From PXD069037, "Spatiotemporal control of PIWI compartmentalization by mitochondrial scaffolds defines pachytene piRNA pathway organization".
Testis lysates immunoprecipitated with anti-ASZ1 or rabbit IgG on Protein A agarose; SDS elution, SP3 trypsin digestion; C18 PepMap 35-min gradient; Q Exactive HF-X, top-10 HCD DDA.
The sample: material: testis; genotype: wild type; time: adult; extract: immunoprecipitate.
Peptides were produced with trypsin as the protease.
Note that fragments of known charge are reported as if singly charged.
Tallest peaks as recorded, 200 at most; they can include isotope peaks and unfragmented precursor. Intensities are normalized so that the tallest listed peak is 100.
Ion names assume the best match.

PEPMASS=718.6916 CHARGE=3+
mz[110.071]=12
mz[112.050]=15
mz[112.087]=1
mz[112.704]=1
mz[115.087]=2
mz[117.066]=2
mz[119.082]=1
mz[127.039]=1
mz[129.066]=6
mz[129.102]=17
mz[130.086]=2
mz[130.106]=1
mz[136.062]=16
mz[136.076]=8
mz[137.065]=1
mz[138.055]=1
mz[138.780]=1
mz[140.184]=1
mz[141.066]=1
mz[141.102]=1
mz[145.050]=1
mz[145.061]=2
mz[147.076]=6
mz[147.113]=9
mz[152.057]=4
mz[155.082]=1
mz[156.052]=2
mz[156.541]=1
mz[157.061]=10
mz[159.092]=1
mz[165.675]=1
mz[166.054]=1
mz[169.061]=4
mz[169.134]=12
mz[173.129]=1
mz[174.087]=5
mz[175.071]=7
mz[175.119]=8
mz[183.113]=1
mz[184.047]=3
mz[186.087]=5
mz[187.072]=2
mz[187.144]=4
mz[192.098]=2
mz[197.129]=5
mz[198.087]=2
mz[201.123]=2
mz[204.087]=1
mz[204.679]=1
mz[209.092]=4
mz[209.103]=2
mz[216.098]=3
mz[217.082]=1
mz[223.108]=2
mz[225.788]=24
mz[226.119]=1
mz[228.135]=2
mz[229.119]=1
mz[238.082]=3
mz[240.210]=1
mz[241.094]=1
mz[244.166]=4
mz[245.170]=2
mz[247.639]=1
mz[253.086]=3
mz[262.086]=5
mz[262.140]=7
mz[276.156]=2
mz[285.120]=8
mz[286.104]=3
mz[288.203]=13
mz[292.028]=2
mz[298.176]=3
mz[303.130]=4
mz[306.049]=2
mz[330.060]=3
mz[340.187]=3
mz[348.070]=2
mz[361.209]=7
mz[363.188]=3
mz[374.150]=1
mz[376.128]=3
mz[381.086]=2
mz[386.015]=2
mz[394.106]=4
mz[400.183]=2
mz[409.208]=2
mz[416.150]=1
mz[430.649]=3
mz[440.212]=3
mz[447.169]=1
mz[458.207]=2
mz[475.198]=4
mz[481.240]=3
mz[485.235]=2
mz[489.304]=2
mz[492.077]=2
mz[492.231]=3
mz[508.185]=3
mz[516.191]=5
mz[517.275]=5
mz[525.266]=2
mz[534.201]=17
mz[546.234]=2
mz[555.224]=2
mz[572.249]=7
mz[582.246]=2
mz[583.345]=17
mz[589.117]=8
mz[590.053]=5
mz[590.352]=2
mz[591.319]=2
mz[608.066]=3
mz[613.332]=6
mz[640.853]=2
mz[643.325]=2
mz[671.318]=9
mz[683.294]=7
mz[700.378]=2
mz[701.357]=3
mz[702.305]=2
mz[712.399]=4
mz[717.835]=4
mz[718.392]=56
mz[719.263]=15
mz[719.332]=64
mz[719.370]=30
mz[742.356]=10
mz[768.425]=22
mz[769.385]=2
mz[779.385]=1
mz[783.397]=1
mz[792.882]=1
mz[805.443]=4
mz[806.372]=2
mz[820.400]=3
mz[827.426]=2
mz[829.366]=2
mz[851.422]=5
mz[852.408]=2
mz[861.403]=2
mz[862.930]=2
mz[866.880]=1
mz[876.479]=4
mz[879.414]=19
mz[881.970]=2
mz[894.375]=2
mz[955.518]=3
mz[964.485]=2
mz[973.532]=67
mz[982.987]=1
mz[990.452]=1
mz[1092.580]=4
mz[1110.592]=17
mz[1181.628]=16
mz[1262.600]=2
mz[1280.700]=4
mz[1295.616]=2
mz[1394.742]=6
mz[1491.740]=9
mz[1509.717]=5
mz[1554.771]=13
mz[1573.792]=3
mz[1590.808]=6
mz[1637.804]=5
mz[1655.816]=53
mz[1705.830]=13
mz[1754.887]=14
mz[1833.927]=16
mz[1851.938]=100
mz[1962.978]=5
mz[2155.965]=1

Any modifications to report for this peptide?
Yes, carbamidomethylation on C7.

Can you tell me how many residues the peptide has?
The peptide is 20 residues long.

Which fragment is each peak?
147.113: y1+ +K
262.140: y2+ +D
361.209: y3+ +V
489.304: y4+ +K
590.352: y5+ +T
805.443: y7+ +TN
876.479: y8+ +A
973.532: y9+ +P
1110.592: y10+ +H
1181.628: y11+ +A
591.319: y11++
1280.700: y12+ +V
640.853: y12++
1394.742: y13+ +N
1554.771: y14+ +C[+57.0215]
1655.816: y15+ +T
1754.887: y16+ +V
1851.938: y17+ +P
175.071: b2+ +SS
303.130: b3+ +Q
400.183: b4+ +P
129.102: y1-H2O+
130.086: y1-NH3+
955.518: y9-H2O+
1092.580: y10-H2O+
1637.804: y15-H2O+
1833.927: y17-H2O+
1962.978: y18-NH3+
157.061: b2-H2O+
285.120: b3-H2O+
286.104: b3-NH3+
481.240: b5-H2O+
147.076: a2+
169.134: internal PV-CO
173.129: internal VT-CO
183.113: internal VT-H2O
197.129: internal PV
198.087: internal SQ-H2O
201.123: internal VT
209.103: internal AH
216.098: internal SQ
226.119: internal QP
262.086: internal TC[+57.0215]
298.176: internal PVT
374.150: internal C[+57.0215]NV
376.128: internal TC[+57.0215]N
458.207: internal PVTC[+57.0215]
475.198: internal VTC[+57.0215]N
485.235: internal PATNT
572.249: internal PVTC[+57.0215]N
613.332: internal PATNTK
671.318: internal PVTC[+57.0215]NV
110.071: H immonium
130.106: y1-H2O+ iso1

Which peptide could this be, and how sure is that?
SSQPVTC[+57.0215]NVAHPATNTKVDK (99%)

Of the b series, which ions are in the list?
b2, b3 and b4.

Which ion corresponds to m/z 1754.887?
m/z 1754.887 is due to y16+, that is, the last 16 residues (VTCNVAHPATNTKVDK), charge 1+.